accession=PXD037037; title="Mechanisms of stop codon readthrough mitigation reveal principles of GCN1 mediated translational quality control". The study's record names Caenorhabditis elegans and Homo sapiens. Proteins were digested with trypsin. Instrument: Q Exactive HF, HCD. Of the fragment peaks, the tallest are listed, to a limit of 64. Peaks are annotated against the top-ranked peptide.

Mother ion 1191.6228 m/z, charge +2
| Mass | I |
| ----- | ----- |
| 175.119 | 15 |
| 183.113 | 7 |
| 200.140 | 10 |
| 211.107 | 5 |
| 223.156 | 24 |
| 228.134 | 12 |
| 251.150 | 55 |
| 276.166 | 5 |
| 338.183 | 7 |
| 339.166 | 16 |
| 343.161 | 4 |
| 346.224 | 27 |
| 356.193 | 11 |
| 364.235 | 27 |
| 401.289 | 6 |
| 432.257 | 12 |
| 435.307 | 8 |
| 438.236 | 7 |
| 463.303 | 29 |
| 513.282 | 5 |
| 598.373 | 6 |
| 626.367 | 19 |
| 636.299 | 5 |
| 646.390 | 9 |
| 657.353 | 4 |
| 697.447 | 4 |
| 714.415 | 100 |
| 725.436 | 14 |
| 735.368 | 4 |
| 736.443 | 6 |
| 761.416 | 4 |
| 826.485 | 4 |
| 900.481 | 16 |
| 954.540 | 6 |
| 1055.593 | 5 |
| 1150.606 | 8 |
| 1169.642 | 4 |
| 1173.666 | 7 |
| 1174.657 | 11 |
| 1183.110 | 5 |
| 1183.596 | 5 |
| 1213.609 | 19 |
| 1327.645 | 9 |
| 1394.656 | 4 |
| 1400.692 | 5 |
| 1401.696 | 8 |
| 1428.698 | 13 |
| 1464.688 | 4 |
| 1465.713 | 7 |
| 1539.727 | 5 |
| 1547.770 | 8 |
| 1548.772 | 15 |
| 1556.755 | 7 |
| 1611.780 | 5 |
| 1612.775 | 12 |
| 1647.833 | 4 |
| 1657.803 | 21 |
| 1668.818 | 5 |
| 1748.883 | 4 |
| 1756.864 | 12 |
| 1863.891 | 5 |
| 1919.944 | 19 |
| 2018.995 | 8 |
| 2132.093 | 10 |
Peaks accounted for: y1 (175.119), y3 (401.289), y6 (714.415), y8 (900.481), y11 (1213.609), y12 (1327.645), y13 (1428.698), y14 (1556.755), y15 (1657.803), y16 (1756.864), y17 (1919.944), y18 (2018.995), y19 (2132.093), b2 (251.150), b3 (364.235), b4 (463.303), b5 (626.367), b6 (725.436), b7 (826.485), b8 (954.540), b9 (1055.593), b10 (1169.642), b15 (1668.818), y14-NH3 (1539.727), b3-H2O (346.224), a2 (223.156), a4 (435.307), a5 (598.373), precursor-NH3++ (1183.110)
Proposed peptide: HLLVYVTQTNPTDADPSELLR
How sure: 99%
Other possibilities: none found
Theoretical neutral mass: 2381.2227 Da
Species: Caenorhabditis elegans
Precursor neutral mass: 2381.231 Da
Stretches of unproven order: H1-L2, P11-D13, A14-D15, P16-E18
Probable co-eluting peptide: QVQVDTVFAQDEM(+15.99)IDTIGVTR [z=2] - b2 (228.134), y2 (276.166), b3 (356.193), y4 (432.257), y6 (646.390), y7 (761.416), y14 (1611.780)